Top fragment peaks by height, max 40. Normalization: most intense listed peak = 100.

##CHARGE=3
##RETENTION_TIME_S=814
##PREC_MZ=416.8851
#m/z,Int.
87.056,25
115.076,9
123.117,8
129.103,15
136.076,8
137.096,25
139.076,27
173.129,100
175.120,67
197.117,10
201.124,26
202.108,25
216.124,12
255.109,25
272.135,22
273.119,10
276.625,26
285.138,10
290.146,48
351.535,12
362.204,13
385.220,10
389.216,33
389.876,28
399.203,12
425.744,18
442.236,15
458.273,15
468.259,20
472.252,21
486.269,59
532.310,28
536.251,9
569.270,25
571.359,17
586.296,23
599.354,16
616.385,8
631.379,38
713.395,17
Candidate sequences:
1) DRLTINM[Oxidation]VDR (confident)
Modifications: oxidation on M7
Molecular formula: C50H89N17O18S
Calculated mass: 1247.6292 Da
Share of listed intensity explained: 47%
Bond coverage: 8 of 9
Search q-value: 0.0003
Peak labels:
* 175.120 = y1
* 290.146 = y2
* 389.216 = y3
* 536.251 = y4
* 272.135 = b2
* 385.220 = b3
* 486.269 = b4
* 599.354 = b5
* 713.395 = b6
* 273.119 = y2-NH3
* 472.252 = y4-CH4SO
* 586.296 = y5-CH4SO
* 255.109 = b2-NH3
* 468.259 = b4-H2O
* 458.273 = a4
* 571.359 = a5
* 87.056 = imm N

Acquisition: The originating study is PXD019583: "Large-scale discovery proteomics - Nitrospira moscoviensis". Sample source (organism): Nitrospira moscoviensis. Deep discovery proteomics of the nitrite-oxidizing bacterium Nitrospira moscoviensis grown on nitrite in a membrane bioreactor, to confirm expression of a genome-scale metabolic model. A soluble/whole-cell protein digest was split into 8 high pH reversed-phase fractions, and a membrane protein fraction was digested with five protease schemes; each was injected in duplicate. The sample: strain: M-1; genome: NZ_CP011801.1; material: cells; medium: NOB mineral salts medium with nitrite; setting: membrane bioreactor, steady state; extract: membrane protein fraction (DDM solubilised). The digestion used trypsin. For these measurements the instrument was Q Exactive.